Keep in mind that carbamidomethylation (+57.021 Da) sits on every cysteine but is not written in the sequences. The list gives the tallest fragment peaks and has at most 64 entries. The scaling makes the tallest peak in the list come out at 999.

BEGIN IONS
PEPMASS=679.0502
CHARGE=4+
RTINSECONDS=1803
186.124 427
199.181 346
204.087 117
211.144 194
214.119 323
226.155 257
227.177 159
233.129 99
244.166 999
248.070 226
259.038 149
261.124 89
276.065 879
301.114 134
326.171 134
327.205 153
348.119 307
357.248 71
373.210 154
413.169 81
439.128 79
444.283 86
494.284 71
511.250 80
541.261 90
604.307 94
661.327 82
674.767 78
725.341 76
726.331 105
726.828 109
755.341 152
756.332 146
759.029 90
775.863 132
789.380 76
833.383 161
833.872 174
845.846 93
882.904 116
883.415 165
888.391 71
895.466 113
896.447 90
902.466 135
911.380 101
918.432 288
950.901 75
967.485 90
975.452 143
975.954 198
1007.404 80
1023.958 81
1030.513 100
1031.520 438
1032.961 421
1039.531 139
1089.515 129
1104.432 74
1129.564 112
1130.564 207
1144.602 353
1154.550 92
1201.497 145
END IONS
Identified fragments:
y2-H2O: 226.155
y2: 244.166
a2: 248.070
b2: 276.065
int(DGQ): 301.114
int(PLD): 326.171
y3: 357.248
b3: 439.128
y4: 444.283
int(PLDGQ): 511.250
y5: 604.307
y12²⁺: 726.331
y12²⁺ isotope: 726.828
y20³⁺: 759.029
y13²⁺: 775.863
y14²⁺: 833.383
y15²⁺: 882.904
y8: 902.466
y17²⁺: 975.452
y17²⁺ isotope: 975.954
y18-H2O²⁺: 1023.958
y18²⁺: 1032.961
y9: 1039.531
y19²⁺: 1089.515
y10: 1154.550
First choice: DCYPLDGQVDVCHDHGQICSLPK (secure)
Modifications: only the fixed ones
Monoisotopic mass: 2712.1731 Da
Explained intensity: 45%
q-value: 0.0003

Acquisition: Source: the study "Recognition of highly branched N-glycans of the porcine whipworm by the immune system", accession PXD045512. Organism(s): Trichuris suis. The protein sample was treated with trypsin for digestion. The data come from Q Exactive.